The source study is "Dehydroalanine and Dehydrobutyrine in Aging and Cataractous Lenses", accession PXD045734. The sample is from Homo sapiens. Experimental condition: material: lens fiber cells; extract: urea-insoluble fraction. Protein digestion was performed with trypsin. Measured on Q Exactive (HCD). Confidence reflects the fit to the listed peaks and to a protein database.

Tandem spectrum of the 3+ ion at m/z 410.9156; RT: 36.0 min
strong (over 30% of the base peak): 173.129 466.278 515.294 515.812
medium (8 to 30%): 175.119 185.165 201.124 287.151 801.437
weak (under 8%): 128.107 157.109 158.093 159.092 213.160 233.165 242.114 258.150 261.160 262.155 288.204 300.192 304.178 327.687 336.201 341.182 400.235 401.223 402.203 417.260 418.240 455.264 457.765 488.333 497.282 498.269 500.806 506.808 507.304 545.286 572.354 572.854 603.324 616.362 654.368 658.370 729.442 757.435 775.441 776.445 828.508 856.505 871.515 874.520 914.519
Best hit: SLVLFRPGSVR
How sure: very strong
Modifications: none
Monoisotopic mass: 1229.7244 Da
Explained intensity: 89%
Bonds covered: 7 of 10
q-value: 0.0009
Protein match: Limbic system-associated membrane protein (LSAMP, Q13449)
Position in protein: 302-312
Neutral mass: 1229.725 Da
Peptide ends: one end was not made by the enzyme
Stretches of unproven order: L4-F5, G8-V10
Fragment matches: 157.109 -> y1-18 | 158.093 -> y1-17 | 173.129 -> a2 | 175.119 -> y1 | 185.165 -> int. LV-28 | 201.124 -> b2 | 213.160 -> int. LV | 233.165 -> int. LF-28 | 242.114 -> int. PGS | 258.150 -> y5(2+) | 261.160 -> int. LF | 300.192 -> b3 | 304.178 -> int. FR | 327.687 -> y6-17(2+) | 336.201 -> y6(2+) | 341.182 -> int. PGSV | 400.235 -> y4-18 | 401.223 -> y7-17(2+) | 417.260 -> int. LFR | 418.240 -> y4 | 457.765 -> y8-17(2+) | 466.278 -> y8(2+) | 497.282 -> y5-18 | 498.269 -> y5-17 | 506.808 -> y9-18(2+) | 507.304 -> y9-17(2+) | 515.294 -> y5 | 515.812 -> y9(2+) | 572.354 -> y10(2+) | 572.854 -> y10(2+) isotope | 654.368 -> y6-17 | 801.437 -> y7-17 | 914.519 -> y8-17